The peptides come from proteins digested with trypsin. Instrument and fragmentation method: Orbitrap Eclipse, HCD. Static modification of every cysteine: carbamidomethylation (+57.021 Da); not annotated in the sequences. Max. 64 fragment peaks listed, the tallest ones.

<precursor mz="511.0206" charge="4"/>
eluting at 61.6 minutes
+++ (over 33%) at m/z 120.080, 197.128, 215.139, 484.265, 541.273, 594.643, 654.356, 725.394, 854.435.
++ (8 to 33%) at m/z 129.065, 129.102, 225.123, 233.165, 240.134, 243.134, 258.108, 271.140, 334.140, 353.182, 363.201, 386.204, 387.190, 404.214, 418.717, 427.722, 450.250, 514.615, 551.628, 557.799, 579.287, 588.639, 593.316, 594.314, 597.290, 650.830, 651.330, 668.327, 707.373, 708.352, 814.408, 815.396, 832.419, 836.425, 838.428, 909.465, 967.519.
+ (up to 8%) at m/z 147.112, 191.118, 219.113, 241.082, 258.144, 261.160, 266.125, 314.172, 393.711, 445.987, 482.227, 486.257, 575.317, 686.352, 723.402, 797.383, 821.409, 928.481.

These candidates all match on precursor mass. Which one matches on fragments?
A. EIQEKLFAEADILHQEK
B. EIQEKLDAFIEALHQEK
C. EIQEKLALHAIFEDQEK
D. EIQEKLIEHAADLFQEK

Choose B, EIQEKLDAFIEALHQEK.

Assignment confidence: 99%
Fragment assignments: 120.08 imm. F; 129.10 y1-H2O; 147.11 y1; 191.12 internal-AF-CO; 215.14 a2; 219.11 internal-AF; 225.12 b2-H2O; 233.17 internal-FI-CO; 243.13 b2; 258.11 internal-QE; 258.14 y2-H2O; 261.16 internal-FI; 266.13 internal-HQ; 271.14 y4++; 314.17 internal-IEA; 334.14 internal-DAF; 353.18 b3-H2O; 363.20 y6++; 386.20 y3-H2O; 387.19 y3-NH3; 404.21 y3; 418.72 y7-H2O++; 427.72 y7++; 482.23 b4-H2O; 484.27 y8++; 486.26 internal-EKLD; 514.62 y13+++; 541.27 y4; 557.80 y9++; 593.32 y10++; 594.31 b10++; 650.83 y11++; 651.33 y11++ iso1; 654.36 y5; 707.37 y12++; 723.40 b6-H2O; 725.39 y6; 836.43 y7-H2O; 838.43 b7-H2O; 854.44 y7; 909.47 b8-H2O; 967.52 y8